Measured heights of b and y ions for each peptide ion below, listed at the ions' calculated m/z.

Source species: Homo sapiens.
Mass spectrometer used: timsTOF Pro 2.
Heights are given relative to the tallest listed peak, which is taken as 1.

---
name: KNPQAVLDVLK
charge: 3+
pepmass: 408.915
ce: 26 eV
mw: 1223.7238
mz_values: [243.145, 260.197, 294.192, 340.198, 359.265, 468.257, 474.292, 539.294, 587.376, 638.362, 686.445, 751.446, 757.482, 866.473]
intensity_values: [0.27, 0.31, 0.47, 0.27, 0.22, 0.60, 0.41, 0.59, 1.00, 0.19, 0.39, 0.30, 0.24, 0.11]
ann: ["b2", "y2", "y5²⁺", "b3", "y3", "b4", "y4", "b5", "y5", "b6", "y6", "b7", "y7", "b8"]

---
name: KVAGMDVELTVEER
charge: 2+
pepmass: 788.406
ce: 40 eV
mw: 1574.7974
mz_values: [304.162, 356.229, 487.270, 602.297, 633.320, 746.404, 974.515, 1089.542, 1143.608, 1220.583, 1272.650, 1348.641]
intensity_values: [0.69, 0.76, 1.00, 0.59, 0.92, 0.57, 0.99, 0.19, 0.67, 0.09, 0.46, 0.75]
ann: ["y2", "b4", "b5", "b6", "y5", "y6", "y8", "y9", "b11", "y10", "b12", "y12"]

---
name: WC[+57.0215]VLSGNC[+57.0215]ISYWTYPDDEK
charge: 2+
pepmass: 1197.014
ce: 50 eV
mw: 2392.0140
mz_values: [603.262, 646.302, 766.325, 867.373, 1053.452, 1090.481, 1416.632]
intensity_values: [0.90, 0.54, 0.33, 1.00, 0.34, 0.09, 0.60]
ann: ["y5", "b5", "y6", "y7", "y8", "b9", "y11"]

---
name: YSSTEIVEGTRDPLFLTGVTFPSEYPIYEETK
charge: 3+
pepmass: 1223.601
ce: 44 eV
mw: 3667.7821
mz_values: [506.246, 568.225, 669.309, 669.812, 678.322, 681.309, 751.856, 780.377, 782.393, 802.380, 848.415, 879.446, 880.425, 904.957, 909.420, 930.949, 955.481, 983.991, 1033.526, 1042.509, 1067.489, 1084.050, 1157.584, 1166.093, 1171.552, 1223.590, 1223.607, 1249.626, 1314.147, 1338.617, 1355.637, 1380.692, 1395.679, 1494.747, 1502.705, 1548.754, 1603.753]
intensity_values: [0.27, 0.19, 0.24, 0.33, 0.20, 0.18, 0.43, 0.23, 0.14, 0.33, 0.29, 0.29, 0.41, 0.36, 0.20, 0.23, 0.31, 0.51, 0.29, 0.14, 0.23, 0.26, 0.57, 0.33, 0.10, 0.55, 1.00, 0.03, 0.30, 0.18, 0.25, 0.23, 0.29, 0.24, 0.15, 0.03, 0.27]
ann: ["y4", "b5", "y5", "b12²⁺", "y11²⁺", "b6", "y12²⁺", "b7", "y6", "y13²⁺", "b15²⁺", "y7", "y15²⁺", "b16²⁺", "b8", "y16²⁺", "b17²⁺", "b18²⁺", "b19²⁺", "y8", "b10", "b20²⁺", "b21²⁺", "y20²⁺", "y9", "b11", "y21²⁺", "b23²⁺", "b24²⁺", "b12", "y11", "y24²⁺", "b25²⁺", "y26²⁺", "y12", "b14", "y13"]

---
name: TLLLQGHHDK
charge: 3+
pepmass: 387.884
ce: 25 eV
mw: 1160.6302
mz_values: [399.199, 417.714, 474.257, 536.258, 593.279, 721.338, 834.422]
intensity_values: [0.89, 0.93, 1.00, 0.94, 0.57, 0.64, 0.95]
ann: ["y3", "y7²⁺", "y8²⁺", "y4", "y5", "y6", "y7"]

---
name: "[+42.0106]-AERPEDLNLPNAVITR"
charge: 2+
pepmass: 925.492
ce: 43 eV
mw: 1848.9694
mz_values: [399.199, 625.294, 740.321, 770.452, 883.536, 967.448, 1080.532, 1110.663, 1225.690, 1607.886]
intensity_values: [1.00, 0.76, 0.75, 0.67, 0.78, 0.55, 0.56, 0.95, 0.76, 0.10]
ann: ["b3", "b5", "b6", "y7", "y8", "b8", "b9", "y10", "y11", "y14"]

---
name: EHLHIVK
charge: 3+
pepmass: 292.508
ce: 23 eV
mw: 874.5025
mz_values: [267.109, 359.265, 380.193, 496.324, 517.252, 609.408]
intensity_values: [0.77, 0.53, 1.00, 0.61, 0.84, 0.28]
ann: ["b2", "y3", "b3", "y4", "b4", "y5"]